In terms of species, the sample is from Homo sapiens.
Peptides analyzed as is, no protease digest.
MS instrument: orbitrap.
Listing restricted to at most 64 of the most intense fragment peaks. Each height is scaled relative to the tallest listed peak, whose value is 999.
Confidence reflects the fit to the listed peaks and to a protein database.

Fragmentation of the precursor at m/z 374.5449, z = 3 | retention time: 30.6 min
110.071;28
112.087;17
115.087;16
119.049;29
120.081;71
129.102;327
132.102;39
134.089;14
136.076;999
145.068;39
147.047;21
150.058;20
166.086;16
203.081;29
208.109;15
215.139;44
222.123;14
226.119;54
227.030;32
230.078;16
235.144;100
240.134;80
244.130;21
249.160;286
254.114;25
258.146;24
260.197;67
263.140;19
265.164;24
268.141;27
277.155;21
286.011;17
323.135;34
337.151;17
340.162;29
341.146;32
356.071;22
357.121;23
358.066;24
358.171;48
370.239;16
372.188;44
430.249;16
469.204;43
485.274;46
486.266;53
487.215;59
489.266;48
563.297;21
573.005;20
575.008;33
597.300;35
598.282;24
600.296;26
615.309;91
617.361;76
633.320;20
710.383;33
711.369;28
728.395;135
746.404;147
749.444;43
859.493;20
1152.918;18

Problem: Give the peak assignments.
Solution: 132.10 y1; 260.20 y2; 489.27 y4; 617.36 y5; 746.40 y6; 859.49 y7; 430.25 y7(2+); 263.14 b2; 728.40 y6-18; 235.14 a2; 230.08 ND internal; 240.13 EK-18 internal; 244.13 DK internal; 249.16 YI-28 internal; 258.15 EK internal; 277.16 YI internal; 358.17 KND internal; 372.19 EKN internal; 485.27 IEKN internal; 486.27 KNDK internal; 487.22 EKND internal; 136.08 imm(Y)

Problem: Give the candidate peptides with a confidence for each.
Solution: VYIEKNDKL
ID confidence: almost certain, 99%

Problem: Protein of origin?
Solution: Receptor tyrosine-protein kinase erbB-3 (ERBB3, P21860), residues 147 to 155.